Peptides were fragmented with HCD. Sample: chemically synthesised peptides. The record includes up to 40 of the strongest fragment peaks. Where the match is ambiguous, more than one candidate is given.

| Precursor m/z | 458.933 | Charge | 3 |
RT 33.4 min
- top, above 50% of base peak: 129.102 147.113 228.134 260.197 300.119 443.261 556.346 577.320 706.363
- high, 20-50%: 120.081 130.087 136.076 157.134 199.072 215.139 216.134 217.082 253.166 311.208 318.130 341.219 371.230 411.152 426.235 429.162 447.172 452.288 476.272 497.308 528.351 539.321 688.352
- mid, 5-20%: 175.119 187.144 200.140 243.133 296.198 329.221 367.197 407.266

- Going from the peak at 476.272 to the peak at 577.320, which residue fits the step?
  With a residue mass of 101.048, threonine (T) matches the gap of 101.048.

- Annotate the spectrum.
  147.113  y1 +K
260.197  y2 +I
476.272  y4 +SE
577.320  y5 +T
706.363  y6 +E
216.134  b2 +SK
329.221  b3 +L
443.261  b4 +N
556.346  b5 +L
129.102  y1-H2O
130.087  y1-NH3
371.230  y3-H2O
688.352  y6-H2O
311.208  b3-H2O
426.235  b4-NH3
539.321  b5-NH3
528.351  a5
199.072  int. SE-H2O
200.140  int. LN-CO
215.139  int. LE-CO
217.082  int. SE
228.134  int. LN
243.133  int. LE
300.119  int. ETS-H2O
318.130  int. ETS
341.219  int. LNL
447.172  int. ETSE

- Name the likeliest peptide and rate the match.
  * SKLNLLETSEIK (confident, 99%)

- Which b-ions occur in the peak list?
  b2, b3, b4 and b5.

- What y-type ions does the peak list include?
  y1, y2, y4, y5 and y6.